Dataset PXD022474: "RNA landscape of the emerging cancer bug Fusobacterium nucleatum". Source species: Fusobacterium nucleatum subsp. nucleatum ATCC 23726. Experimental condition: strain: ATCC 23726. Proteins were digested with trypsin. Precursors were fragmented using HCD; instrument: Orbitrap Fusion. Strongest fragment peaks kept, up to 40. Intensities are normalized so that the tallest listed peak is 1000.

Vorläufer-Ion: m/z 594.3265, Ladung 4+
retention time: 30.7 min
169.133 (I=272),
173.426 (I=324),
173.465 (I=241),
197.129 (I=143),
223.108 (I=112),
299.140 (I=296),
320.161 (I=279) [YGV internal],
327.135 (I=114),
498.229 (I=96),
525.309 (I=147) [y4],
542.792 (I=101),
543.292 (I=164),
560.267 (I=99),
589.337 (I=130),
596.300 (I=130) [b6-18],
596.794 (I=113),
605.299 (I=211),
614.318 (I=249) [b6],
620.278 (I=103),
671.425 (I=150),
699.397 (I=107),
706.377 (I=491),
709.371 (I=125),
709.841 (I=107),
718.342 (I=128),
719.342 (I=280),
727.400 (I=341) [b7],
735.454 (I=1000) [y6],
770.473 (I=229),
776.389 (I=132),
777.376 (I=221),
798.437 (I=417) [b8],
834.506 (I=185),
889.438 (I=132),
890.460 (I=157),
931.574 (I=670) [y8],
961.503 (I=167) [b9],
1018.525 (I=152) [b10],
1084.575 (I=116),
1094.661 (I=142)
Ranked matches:
* KLDEAGIAYGVYYPVPLHLQK - strong, 90%
Elemental formula: C113H172N26O30
Calculated monoisotopic mass: 2373.2733 Da
Precursor error: +1.5 ppm
Backbone bonds with an ion: 8 of 20
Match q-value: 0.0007
Protein match: DegT/DnrJ/EryC1/StrS aminotransferase family protein (degT, D5RFH1)
Taxon: Fusobacterium nucleatum